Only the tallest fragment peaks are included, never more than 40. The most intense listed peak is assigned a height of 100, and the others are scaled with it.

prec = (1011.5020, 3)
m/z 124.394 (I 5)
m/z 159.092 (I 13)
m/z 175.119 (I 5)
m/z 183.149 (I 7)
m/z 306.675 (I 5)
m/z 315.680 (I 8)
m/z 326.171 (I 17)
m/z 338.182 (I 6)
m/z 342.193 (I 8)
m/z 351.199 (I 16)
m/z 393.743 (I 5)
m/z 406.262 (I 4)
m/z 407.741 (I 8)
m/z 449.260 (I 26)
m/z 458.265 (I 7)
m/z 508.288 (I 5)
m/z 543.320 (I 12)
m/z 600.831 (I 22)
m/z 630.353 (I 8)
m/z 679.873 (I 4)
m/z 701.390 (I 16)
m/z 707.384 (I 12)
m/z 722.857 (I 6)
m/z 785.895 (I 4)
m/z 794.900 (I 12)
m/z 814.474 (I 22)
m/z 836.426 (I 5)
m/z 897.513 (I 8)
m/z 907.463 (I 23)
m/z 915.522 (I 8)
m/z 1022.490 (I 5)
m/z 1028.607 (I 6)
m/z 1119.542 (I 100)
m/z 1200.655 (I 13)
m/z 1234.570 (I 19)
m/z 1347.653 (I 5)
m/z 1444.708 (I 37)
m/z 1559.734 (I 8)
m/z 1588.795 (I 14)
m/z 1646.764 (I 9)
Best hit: [TMTpro]-THSAITLGDWSDPLDPDAEAQAVYR (0.99)
Modifications: a TMTpro tag on the N-terminus | Calculated monoisotopic mass: 3031.4848 Da | Matched intensity: 96% | Backbone bonds with an ion: 21 of 24 | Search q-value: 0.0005 | Protein's organism: Mus musculus | Residues the ladder does not order: G8-D9, A20-Q21, A22-V23
Peak annotations: 1119.542: y10; 1444.708: y13; 449.260: b6-H2O^2; 907.463: y8; 600.831: b9^2; 814.474: b5; 1234.570: y11; 326.171: DPL internal; 351.199: b4^2; 701.390: b4; 1588.795: b12; 159.092: imm(W); 1200.655: b9; 707.384: y6; 543.320: b2; 794.900: b12^2; 1646.764: y15; 315.680: b3^2; 407.741: b5^2; 915.522: b6; 630.353: b3; 1559.734: y14; 342.193: b4-H2O^2; 897.513: b6-H2O; 458.265: b6^2; 1028.607: b7; 722.857: y13^2; 338.182: y2; 1347.653: y12; 836.426: y7; 306.675: b3-H2O^2; 175.119: y1; 1022.490: y9; 508.288: y4; 785.895: b12-H2O^2; 406.262: b1

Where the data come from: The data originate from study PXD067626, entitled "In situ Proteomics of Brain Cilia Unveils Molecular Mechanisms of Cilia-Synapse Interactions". Derived from Mus musculus. Sample conditions: extract: streptavidin-enriched biotinylated proteins; fraction: fraction 4. Proteolysis: trypsin. Fragmentation: HCD.